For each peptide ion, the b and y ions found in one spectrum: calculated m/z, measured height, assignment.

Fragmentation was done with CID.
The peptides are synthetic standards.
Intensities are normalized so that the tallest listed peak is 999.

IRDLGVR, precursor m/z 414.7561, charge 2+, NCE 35
175.119 : 312 "y1"
222.650 : 2 "y4(2+)"
270.192 : 128 "b2"
274.187 : 9 "y2"
278.166 : 4 "b5(2+)"
280.164 : 1 "y5(2+)"
327.700 : 10 "b6(2+)"
331.209 : 72 "y3"
358.214 : 208 "y6(2+)"
385.219 : 895 "b3"
444.293 : 999 "y4"
498.303 : 73 "b4"
555.325 : 139 "b5"
559.320 : 467 "y5"
654.393 : 499 "b6"
715.421 : 9 "y6"

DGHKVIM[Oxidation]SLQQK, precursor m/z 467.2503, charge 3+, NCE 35
138.089 : 38 "y2(2+)"
147.113 : 250 "y1"
155.561 : 48 "b3(2+)"
173.056 : 100 "b2"
202.119 : 120 "y3(2+)"
219.608 : 38 "b4(2+)"
269.143 : 55 "b5(2+)"
275.171 : 111 "y2"
302.177 : 106 "y5(2+)"
310.115 : 182 "b3"
325.685 : 196 "b6(2+)"
375.694 : 260 "y6(2+)"
399.202 : 360 "b7(2+)"
403.230 : 490 "y3"
432.236 : 872 "y7(2+)"
438.210 : 320 "b4"
442.718 : 297 "b8(2+)"
481.771 : 125 "y8(2+)"
499.260 : 303 "b9(2+)"
516.314 : 348 "y4"
537.278 : 488 "b5"
545.818 : 999 "y9(2+)"
563.290 : 424 "b10(2+)"
603.346 : 995 "y5"
614.348 : 526 "y10(2+)"
627.319 : 627 "b11(2+)"
650.362 : 222 "b6"
750.381 : 253 "y6"
797.397 : 58 "b7"
863.466 : 34 "y7"
884.429 : 19 "b8"
962.534 : 30 "y8"
997.514 : 28 "b9"
1090.629 : 4 "y9"
1125.572 : 7 "b10"

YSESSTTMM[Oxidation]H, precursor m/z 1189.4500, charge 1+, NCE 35
434.153 : 384 "y3"
467.177 : 16 "b4"
535.200 : 357 "y4"
636.248 : 483 "y5"
655.257 : 85 "b6"
723.280 : 399 "y6"
756.305 : 19 "b7"
810.312 : 999 "y7"
887.345 : 228 "b8"
939.355 : 332 "y8"
1026.387 : 163 "y9"
1034.380 : 480 "b9"

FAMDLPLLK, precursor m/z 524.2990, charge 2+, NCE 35
147.113 : 1 "y1"
219.113 : 281 "b2"
260.197 : 9 "y2"
292.213 : 1 "y5(2+)"
349.726 : 54 "y6(2+)"
350.153 : 54 "b3"
373.281 : 4 "y3"
415.246 : 182 "y7(2+)"
450.765 : 12 "y8(2+)"
465.180 : 85 "b4"
470.334 : 182 "y4"
578.264 : 83 "b5"
583.418 : 130 "y5"
675.317 : 5 "b6"
698.445 : 364 "y6"
788.401 : 11 "b7"
829.485 : 999 "y7"
900.522 : 83 "y8"
901.485 : 68 "b8"

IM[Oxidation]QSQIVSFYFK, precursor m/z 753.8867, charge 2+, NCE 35
261.127 : 134 "b2"
294.181 : 98 "y2"
389.185 : 101 "b3"
452.252 : 1 "y7(2+)"
457.245 : 270 "y3"
476.217 : 70 "b4"
604.276 : 376 "b5"
604.313 : 376 "y4"
623.827 : 71 "y10(2+)"
691.345 : 976 "y5"
697.345 : 384 "y11(2+)"
717.360 : 259 "b6"
790.413 : 670 "y6"
816.428 : 328 "b7"
903.460 : 486 "b8"
903.497 : 486 "y7"
1031.556 : 240 "y8"
1050.529 : 148 "b9"
1118.588 : 439 "y9"
1213.592 : 140 "b10"
1246.647 : 999 "y10"
1360.661 : 71 "b11"
1393.682 : 9 "y11"

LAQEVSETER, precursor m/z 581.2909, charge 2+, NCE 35
175.119 : 24 "y1"
185.128 : 34 "b2"
304.162 : 51 "y2"
311.146 : 1 "y5(2+)"
313.187 : 108 "b3"
360.680 : 19 "y6(2+)"
405.209 : 161 "y3"
425.201 : 23 "y7(2+)"
442.230 : 183 "b4"
489.230 : 885 "y8(2+)"
524.749 : 145 "y9(2+)"
534.252 : 191 "y4"
541.298 : 520 "b5"
621.284 : 999 "y5"
628.330 : 78 "b6"
720.352 : 395 "y6"
757.373 : 65 "b7"
849.395 : 427 "y7"
858.420 : 31 "b8"
977.453 : 134 "y8"
987.463 : 36 "b9"
1048.491 : 22 "y9"

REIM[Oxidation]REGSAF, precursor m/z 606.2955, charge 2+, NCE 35
237.123 : 116 "y2"
286.151 : 369 "b2"
351.689 : 292 "b5(2+)"
381.177 : 56 "y4"
399.235 : 236 "b3"
407.182 : 128 "y7(2+)"
416.211 : 660 "b6(2+)"
444.721 : 60 "b7(2+)"
488.237 : 111 "b8(2+)"
510.219 : 557 "y5"
523.756 : 999 "b9(2+)"
528.245 : 107 "y9(2+)"
546.270 : 344 "b4"
666.321 : 127 "y6"
702.372 : 107 "b5"
813.356 : 43 "y7"
926.440 : 330 "y8"
1046.505 : 36 "b9"
1055.483 : 231 "y9"

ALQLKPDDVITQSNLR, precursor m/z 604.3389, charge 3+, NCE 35
175.119 : 17 "y1"
185.128 : 23 "b2"
245.143 : 10 "y4(2+)"
288.203 : 54 "y2"
309.172 : 40 "y5(2+)"
313.187 : 63 "b3"
326.213 : 6 "b6(2+)"
359.696 : 387 "y6(2+)"
402.246 : 203 "y3"
416.238 : 173 "y7(2+)"
426.271 : 90 "b4"
441.240 : 32 "b8(2+)"
465.772 : 21 "y8(2+)"
489.278 : 706 "y4"
490.774 : 341 "b9(2+)"
523.285 : 42 "y9(2+)"
547.316 : 888 "b10(2+)"
554.366 : 209 "b5"
580.799 : 56 "y10(2+)"
597.840 : 196 "b11(2+)"
617.337 : 431 "y5"
629.325 : 61 "y11(2+)"
651.419 : 7 "b6"
661.869 : 382 "b12(2+)"
693.373 : 55 "y12(2+)"
705.385 : 270 "b13(2+)"
718.384 : 999 "y6"
749.915 : 85 "y13(2+)"
762.407 : 37 "b14(2+)"
766.446 : 32 "b7"
813.944 : 145 "y14(2+)"
818.949 : 182 "b15(2+)"
831.468 : 120 "y7"
870.486 : 14 "y15(2+)"
881.473 : 116 "b8"
930.537 : 15 "y8"
980.541 : 685 "b9"
1045.564 : 4 "y9"
1093.625 : 289 "b10"
1194.673 : 39 "b11"
1257.643 : 4 "y11"

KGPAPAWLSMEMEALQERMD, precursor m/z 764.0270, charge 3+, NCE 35
226.137 : 2 "b5(2+)"
265.085 : 76 "y2"
275.618 : 1 "y4(2+)"
283.176 : 1 "b3"
339.647 : 4 "y5(2+)"
354.214 : 14 "b4"
396.189 : 6 "y6(2+)"
411.237 : 6 "b8(2+)"
421.186 : 91 "y3"
431.708 : 3 "y7(2+)"
451.266 : 2 "b5"
454.753 : 8 "b9(2+)"
496.229 : 8 "y8(2+)"
520.273 : 9 "b10(2+)"
522.303 : 13 "b6"
550.229 : 170 "y4"
561.750 : 18 "y9(2+)"
584.795 : 45 "b11(2+)"
626.271 : 7 "y10(2+)"
650.315 : 46 "b12(2+)"
678.288 : 140 "y5"
691.791 : 9 "y11(2+)"
708.383 : 44 "b7"
714.836 : 126 "b13(2+)"
750.355 : 140 "b14(2+)"
791.372 : 65 "y6"
806.897 : 287 "b15(2+)"
821.467 : 23 "b8"
862.409 : 77 "y7"
870.926 : 303 "b16(2+)"
884.889 : 7 "y14(2+)"
908.499 : 16 "b9"
920.407 : 10 "y15(2+)"
935.447 : 290 "b17(2+)"
968.934 : 25 "y16(2+)"
991.451 : 21 "y8"
1013.498 : 999 "b18(2+)"
1039.539 : 13 "b10"
1079.018 : 84 "b19(2+)"
1081.489 : 35 "y19(2+)"
1122.492 : 10 "y9"
1168.582 : 18 "b11"
1251.534 : 5 "y10"
1299.622 : 6 "b12"
1382.575 : 1 "y11"
1428.665 : 5 "b13"
1469.607 : 1 "y12"
1499.702 : 2 "b14"
1612.786 : 3 "b15"